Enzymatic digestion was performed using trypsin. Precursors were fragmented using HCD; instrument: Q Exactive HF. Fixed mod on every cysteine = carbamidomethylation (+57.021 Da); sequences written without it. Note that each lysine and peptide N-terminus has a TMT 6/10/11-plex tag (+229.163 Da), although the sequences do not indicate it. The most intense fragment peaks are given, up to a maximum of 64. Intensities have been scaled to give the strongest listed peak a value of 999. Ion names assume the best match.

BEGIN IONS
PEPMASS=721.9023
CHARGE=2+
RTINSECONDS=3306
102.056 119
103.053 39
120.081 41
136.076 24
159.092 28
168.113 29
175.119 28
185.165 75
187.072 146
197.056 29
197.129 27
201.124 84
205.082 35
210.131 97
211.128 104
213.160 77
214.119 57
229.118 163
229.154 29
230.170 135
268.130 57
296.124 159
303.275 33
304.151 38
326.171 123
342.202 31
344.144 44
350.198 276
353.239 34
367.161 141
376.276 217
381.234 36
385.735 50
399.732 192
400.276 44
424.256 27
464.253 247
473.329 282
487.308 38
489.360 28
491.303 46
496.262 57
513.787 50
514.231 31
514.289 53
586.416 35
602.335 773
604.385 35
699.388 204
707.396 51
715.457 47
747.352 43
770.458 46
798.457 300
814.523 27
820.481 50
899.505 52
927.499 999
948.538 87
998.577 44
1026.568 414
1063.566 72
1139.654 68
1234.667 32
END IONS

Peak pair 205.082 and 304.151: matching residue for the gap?
The distance between the peaks is 99.069, which fits the residue mass of valine (V), 99.068.

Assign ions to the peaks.
205.082 (y2) | 304.151 (y3) | 400.276 (b2) | 487.308 (b3) | 602.335 (b4) | 699.388 (b5) | 798.457 (b6) | 927.499 (b7) | 1026.568 (b8) | 1139.654 (b9) | 187.072 (y2-H2O) | 770.458 (a6) | 899.505 (a7) | 998.577 (a8) | 185.165 (internal-VI-CO) | 197.129 (internal-PV) | 201.124 (internal-IS) | 213.160 (internal-VI) | 229.118 (internal-VE) | 326.171 (internal-PVE) | 342.202 (internal-EVI) | 102.056 (imm E) | 230.170 (intact tag)

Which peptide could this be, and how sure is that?
GISDPVEVIVEG (confident)

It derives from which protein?
Alpha-1B-glycoprotein (A1bg, Q19LI2), residues 501 to 512.